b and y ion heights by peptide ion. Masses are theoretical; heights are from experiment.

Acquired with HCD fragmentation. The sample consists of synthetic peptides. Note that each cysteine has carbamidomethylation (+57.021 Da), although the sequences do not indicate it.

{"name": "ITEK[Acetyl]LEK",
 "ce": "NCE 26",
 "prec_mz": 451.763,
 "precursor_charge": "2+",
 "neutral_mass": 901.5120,
 "mz": [789.435, 688.388, 559.345, 514.287, 395.221, 389.239, 276.155, 215.139, 147.113],
 "rel_int": [100, 59, 12, 4, 9, 6, 4, 20, 6],
 "assignment": ["y(6)+", "y(5)+", "y(4)+", "b(4)+", "y(6)++", "y(3)+", "y(2)+", "b(2)+", "y(1)+"]}

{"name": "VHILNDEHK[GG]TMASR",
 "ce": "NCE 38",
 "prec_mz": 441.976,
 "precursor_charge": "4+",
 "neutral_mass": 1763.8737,
 "mz": [944.473, 821.415, 807.414, 708.338, 692.373, 594.775, 577.346, 565.276, 472.740, 464.229, 463.303, 400.876, 350.219, 333.188, 262.151, 237.135, 175.119, 167.098],
 "rel_int": [3, 2, 10, 5, 5, 7, 2, 52, 4, 40, 6, 12, 42, 92, 35, 100, 39, 1],
 "assignment": ["y(7)+", "b(7)+", "y(6)+", "y(11)++", "b(6)+", "y(9)++", "b(5)+", "y(5)+", "y(7)++", "y(4)+", "b(4)+", "b(9)+++", "b(3)+", "y(3)+", "y(2)+", "b(2)+", "y(1)+", "y(3)++"]}

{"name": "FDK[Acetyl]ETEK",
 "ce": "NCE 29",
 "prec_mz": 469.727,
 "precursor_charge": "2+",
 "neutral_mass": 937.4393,
 "mz": [791.378, 676.351, 663.298, 562.251, 506.246, 433.208, 396.193, 377.203, 338.679, 276.155, 263.103, 147.113],
 "rel_int": [100, 65, 1, 3, 19, 12, 3, 22, 6, 6, 15, 18],
 "assignment": ["y(6)+", "y(5)+", "b(5)+", "b(4)+", "y(4)+", "b(3)+", "y(6)++", "y(3)+", "y(5)++", "y(2)+", "b(2)+", "y(1)+"]}

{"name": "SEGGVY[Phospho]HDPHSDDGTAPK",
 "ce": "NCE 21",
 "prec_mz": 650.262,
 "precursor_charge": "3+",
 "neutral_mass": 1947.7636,
 "mz": [925.309, 866.852, 853.310, 790.358, 760.296, 580.214, 512.738, 244.166, 217.082],
 "rel_int": [45, 10, 1, 2, 3, 2, 100, 2, 3],
 "assignment": ["b(8)+", "y(16)++", "b(16)++", "y(8)+", "y(13)++", "b(10)++", "y(10)++", "y(2)+", "b(2)+"]}

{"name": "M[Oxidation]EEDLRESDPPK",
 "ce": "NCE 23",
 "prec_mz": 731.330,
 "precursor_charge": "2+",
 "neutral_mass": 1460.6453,
 "mz": [1121.442, 941.505, 593.291, 521.155, 341.218, 244.166, 147.113],
 "rel_int": [71, 1, 1, 2, 100, 3, 1],
 "assignment": ["b(9)+", "y(8)+", "y(10)++", "b(4)+", "y(3)+", "y(2)+", "y(1)+"]}

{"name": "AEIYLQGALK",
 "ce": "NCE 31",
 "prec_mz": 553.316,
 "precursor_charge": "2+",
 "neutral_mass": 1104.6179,
 "mz": [1034.588, 905.545, 792.461, 629.398, 516.314, 477.234, 453.276, 396.734, 388.255, 331.234, 314.171, 260.197, 201.087, 147.113],
 "rel_int": [2, 48, 100, 68, 26, 5, 4, 4, 25, 4, 25, 8, 96, 7],
 "assignment": ["y(9)+", "y(8)+", "y(7)+", "y(6)+", "y(5)+", "b(4)+", "y(8)++", "y(7)++", "y(4)+", "y(3)+", "b(3)+", "y(2)+", "b(2)+", "y(1)+"]}

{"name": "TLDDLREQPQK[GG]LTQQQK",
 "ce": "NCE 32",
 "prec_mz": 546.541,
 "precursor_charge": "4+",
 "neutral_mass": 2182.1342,
 "mz": [1212.670, 987.558, 985.008, 971.479, 869.982, 843.421, 813.440, 745.420, 694.703, 657.008, 632.336, 606.838, 580.323, 531.289, 494.283, 486.243, 403.230, 275.171, 215.139, 147.113],
 "rel_int": [8, 29, 6, 12, 7, 5, 6, 82, 8, 25, 100, 41, 7, 23, 5, 7, 13, 11, 40, 21],
 "assignment": ["y(9)+", "y(7)+", "y(15)++", "b(8)+", "y(13)++", "b(7)+", "y(12)++", "y(6)+", "y(16)+++", "y(15)+++", "y(5)+", "y(9)++", "y(13)+++", "y(4)+", "y(7)++", "b(8)++", "y(3)+", "y(2)+", "b(2)+", "y(1)+"]}

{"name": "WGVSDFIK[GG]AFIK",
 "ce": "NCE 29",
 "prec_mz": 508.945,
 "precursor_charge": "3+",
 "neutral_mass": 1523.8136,
 "mz": [1182.652, 1095.620, 980.593, 833.524, 805.388, 720.440, 692.304, 669.874, 641.364, 591.830, 545.235, 490.800, 478.302, 417.266, 407.265, 360.724, 343.176, 260.197, 244.108, 147.113],
 "rel_int": [6, 4, 7, 21, 4, 100, 10, 4, 3, 6, 11, 11, 45, 15, 16, 12, 5, 14, 12, 32],
 "assignment": ["y(9)+", "y(8)+", "y(7)+", "y(6)+", "b(7)+", "y(5)+", "b(6)+", "y(11)++", "y(10)++", "y(9)++", "b(5)+", "y(7)++", "y(4)+", "y(6)++", "y(3)+", "y(5)++", "b(3)+", "y(2)+", "b(2)+", "y(1)+"]}

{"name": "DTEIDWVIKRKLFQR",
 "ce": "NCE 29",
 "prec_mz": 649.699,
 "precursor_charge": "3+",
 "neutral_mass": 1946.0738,
 "mz": [916.531, 866.007, 801.486, 744.944, 691.425, 687.430, 594.390, 574.235, 563.330, 544.856, 488.314, 459.209, 450.246, 424.267, 346.124, 217.082, 175.119],
 "rel_int": [2, 57, 68, 100, 2, 53, 17, 2, 2, 12, 5, 3, 2, 4, 17, 15, 7],
 "assignment": ["y(14)++", "y(13)++", "y(12)++", "y(11)++", "y(5)+", "y(10)++", "y(9)++", "b(5)+", "y(4)+", "y(8)++", "y(7)++", "b(4)+", "y(3)+", "y(6)++", "b(3)+", "b(2)+", "y(1)+"]}

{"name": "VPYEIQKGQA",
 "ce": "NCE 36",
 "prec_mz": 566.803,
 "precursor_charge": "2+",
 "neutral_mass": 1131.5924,
 "mz": [1033.531, 936.479, 915.493, 773.415, 730.377, 644.373, 602.318, 531.289, 517.269, 489.234, 468.743, 403.230, 387.211, 360.192, 275.135, 218.114, 197.128],
 "rel_int": [9, 50, 2, 59, 8, 48, 7, 50, 56, 23, 4, 100, 3, 9, 7, 7, 48],
 "assignment": ["y(9)+", "y(8)+", "b(8)+", "y(7)+", "b(6)+", "y(6)+", "b(5)+", "y(5)+", "y(9)++", "b(4)+", "y(8)++", "y(4)+", "y(7)++", "b(3)+", "y(3)+", "y(2)+", "b(2)+"]}

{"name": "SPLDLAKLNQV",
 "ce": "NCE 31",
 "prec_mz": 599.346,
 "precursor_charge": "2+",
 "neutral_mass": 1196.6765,
 "mz": [1013.599, 900.515, 785.488, 672.404, 601.367, 555.830, 540.806, 526.287, 413.203, 298.176, 185.092],
 "rel_int": [58, 89, 66, 81, 25, 45, 16, 36, 86, 35, 100],
 "assignment": ["y(9)+", "y(8)+", "y(7)+", "y(6)+", "y(5)+", "y(10)++", "b(10)++", "b(5)+", "b(4)+", "b(3)+", "b(2)+"]}

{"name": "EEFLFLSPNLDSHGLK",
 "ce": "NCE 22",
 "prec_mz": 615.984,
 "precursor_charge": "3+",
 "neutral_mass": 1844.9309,
 "mz": [1067.548, 980.516, 794.430, 779.397, 769.420, 720.896, 666.313, 664.354, 656.336, 590.820, 541.309, 534.278, 519.245, 490.762, 406.161, 259.092, 147.113],
 "rel_int": [4, 7, 25, 1, 1, 25, 2, 100, 3, 65, 2, 50, 3, 32, 7, 12, 1],
 "assignment": ["y(10)+", "y(9)+", "y(14)++", "b(6)+", "y(7)+", "y(13)++", "b(5)+", "y(12)++", "y(6)+", "y(11)++", "y(5)+", "y(10)++", "b(4)+", "y(9)++", "b(3)+", "b(2)+", "y(1)+"]}

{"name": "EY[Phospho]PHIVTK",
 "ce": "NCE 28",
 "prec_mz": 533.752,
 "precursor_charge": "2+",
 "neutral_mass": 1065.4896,
 "mz": [920.391, 819.344, 720.275, 694.425, 607.191, 597.372, 469.231, 460.313, 373.080, 360.641, 347.716, 347.229, 299.190, 248.160, 147.113],
 "rel_int": [7, 10, 8, 100, 8, 13, 13, 25, 32, 1, 16, 46, 4, 50, 34],
 "assignment": ["b(7)+", "b(6)+", "b(5)+", "y(6)+", "b(4)+", "y(5)+", "y(7)++", "y(4)+", "b(2)+", "b(5)++", "y(6)++", "y(3)+", "y(5)++", "y(2)+", "y(1)+"]}